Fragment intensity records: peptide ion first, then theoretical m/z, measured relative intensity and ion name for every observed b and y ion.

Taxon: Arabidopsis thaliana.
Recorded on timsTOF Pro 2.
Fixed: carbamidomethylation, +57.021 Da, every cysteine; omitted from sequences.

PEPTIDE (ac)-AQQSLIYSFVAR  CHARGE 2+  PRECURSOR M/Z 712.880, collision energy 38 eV
242.1135 84 b2
457.2041 25 b4
492.2929 28 y4
579.3250 48 y5
683.3723 62 b6
742.3882 100 y6
855.4723 57 y7
968.5564 48 y8
1055.5884 14 y9

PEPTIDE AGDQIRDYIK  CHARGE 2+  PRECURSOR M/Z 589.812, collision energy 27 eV
372.1514 66 b4
423.2602 100 y3
538.2872 66 y4
641.3365 72 b6
694.3882 44 y5
756.3635 87 b7
807.4723 31 y6
919.4268 54 b8
935.5309 68 y7
1032.5109 48 b9
1050.5579 50 y8

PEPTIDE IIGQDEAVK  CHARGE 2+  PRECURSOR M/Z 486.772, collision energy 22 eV
227.1754 47 b2
561.2878 62 y5
689.3464 13 y6
727.3621 35 b7
746.3679 100 y7
826.4305 45 b8
859.4520 24 y8

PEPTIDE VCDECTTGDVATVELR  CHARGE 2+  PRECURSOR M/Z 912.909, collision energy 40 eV
288.2030 67 y2
375.1333 55 b3
417.2456 82 y3
504.1759 100 b4
617.3617 38 y5
688.3988 18 y6
787.4672 60 y7
902.4942 45 y8
959.5156 24 y9
1038.3503 46 b9
1060.5634 45 y10
1137.4187 28 b10
1161.6110 33 y11
1208.4558 44 b11

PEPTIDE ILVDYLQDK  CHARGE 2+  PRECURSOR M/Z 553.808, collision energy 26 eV
227.1754 38 b2
262.1397 70 y2
390.1983 33 y3
503.2824 49 y4
604.3341 24 b5
666.3457 38 y5
717.4182 17 b6
781.3727 74 y6
880.4411 100 y7
993.5251 62 y8

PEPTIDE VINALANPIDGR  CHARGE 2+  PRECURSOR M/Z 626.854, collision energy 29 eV
232.1404 24 y2
327.2027 60 b3
347.1674 40 y3
398.2398 46 b4
511.3239 31 b5
557.3042 87 y5
582.3610 51 b6
671.3471 54 y6
696.4039 4 b7
742.3842 100 y7
855.4683 36 y8
926.5054 34 y9
1040.5483 38 y10
1153.6324 16 y11

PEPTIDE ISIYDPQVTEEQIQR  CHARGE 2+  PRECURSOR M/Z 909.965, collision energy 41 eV
592.2977 100 b5
673.3628 65 y5
802.4053 80 y6
817.4091 84 b7
903.4531 89 y7
916.4775 62 b8
1002.5214 25 y8
1130.5801 33 y9
1227.6328 51 y10
1342.6598 38 y11
1403.6689 67 b12
1505.7230 51 y12

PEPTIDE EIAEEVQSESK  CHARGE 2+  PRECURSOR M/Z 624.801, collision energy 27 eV
443.2137 47 b4
450.2195 70 y4
578.2780 53 y5
671.3246 100 b6
677.3464 43 y6
806.3890 46 y7
935.4316 80 y8
1006.4688 49 y9